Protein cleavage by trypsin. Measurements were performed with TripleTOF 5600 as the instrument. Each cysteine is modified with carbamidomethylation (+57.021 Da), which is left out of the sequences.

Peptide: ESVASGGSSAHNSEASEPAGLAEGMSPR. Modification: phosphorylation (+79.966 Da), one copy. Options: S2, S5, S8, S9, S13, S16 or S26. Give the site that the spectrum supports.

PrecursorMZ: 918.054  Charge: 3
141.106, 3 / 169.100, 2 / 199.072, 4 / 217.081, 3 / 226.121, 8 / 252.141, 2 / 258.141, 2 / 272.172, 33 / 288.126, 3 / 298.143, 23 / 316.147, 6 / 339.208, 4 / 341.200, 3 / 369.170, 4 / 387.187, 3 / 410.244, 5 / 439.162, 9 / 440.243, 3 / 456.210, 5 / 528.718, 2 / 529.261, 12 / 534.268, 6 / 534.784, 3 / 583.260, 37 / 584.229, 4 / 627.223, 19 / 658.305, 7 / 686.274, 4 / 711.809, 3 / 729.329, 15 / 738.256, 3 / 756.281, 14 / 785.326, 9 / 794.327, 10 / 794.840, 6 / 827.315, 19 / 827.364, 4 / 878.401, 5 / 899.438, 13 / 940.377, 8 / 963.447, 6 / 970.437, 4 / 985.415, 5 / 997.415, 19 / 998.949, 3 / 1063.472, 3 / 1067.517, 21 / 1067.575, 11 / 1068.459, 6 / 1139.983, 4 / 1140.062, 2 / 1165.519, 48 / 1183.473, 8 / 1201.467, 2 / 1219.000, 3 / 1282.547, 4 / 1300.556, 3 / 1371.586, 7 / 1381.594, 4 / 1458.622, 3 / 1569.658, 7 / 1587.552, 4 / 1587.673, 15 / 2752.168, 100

For y_11++ at 583.260, y_7 at 827.315 and y_11 at 1165.519, S26 gives a match and placement on S16 gives none. The ions y_11++ at 583.260, y_7 at 827.315 and y_11 at 1165.519 fit S26 and not S13. Agreement with y_11++ at 583.260, y_7 at 827.315 and y_11 at 1165.519 is found for S26 but not for S9. The site is S26: ESVASGGSSAHNSEASEPAGLAEGMS(ph)PR.

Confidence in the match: confident, 99%
Peaks accounted for:
- 199.072: b_2-H2O
- 217.081: b_2
- 226.121: internal PAG
- 272.172: y_2
- 298.143: b_3-H2O
- 316.147: b_3
- 369.170: b_4-H2O
- 387.187: b_4
- 410.244: internal PAGLA
- 439.162: y_3
- 456.210: b_5-H2O
- 529.261: y_5-H3PO4
- 534.268: y_11-H3PO4++
- 583.260: y_11++
- 627.223: y_5
- 658.305: y_6-H3PO4
- 729.329: y_7-H3PO4
- 738.256: y_6-H2O
- 756.281: y_6
- 785.326: b_17-H2O++
- 794.327: b_17++
- 827.315: y_7
- 899.438: y_9-H3PO4
- 970.437: b_11
- 997.415: y_9
- 998.949: b_22++
- 1063.472: b_23++
- 1067.517: y_11-H3PO4
- 1068.459: y_10
- 1139.983: y_23++
- 1165.519: y_11
- 1183.473: y_24++
- 1219.000: y_25++
- 1282.547: b_14-H2O
- 1300.556: b_14
- 1371.586: b_15
- 1381.594: y_13
- 1458.622: b_16
- 1569.658: b_17-H2O
- 1587.673: b_17
- 2752.168: precursor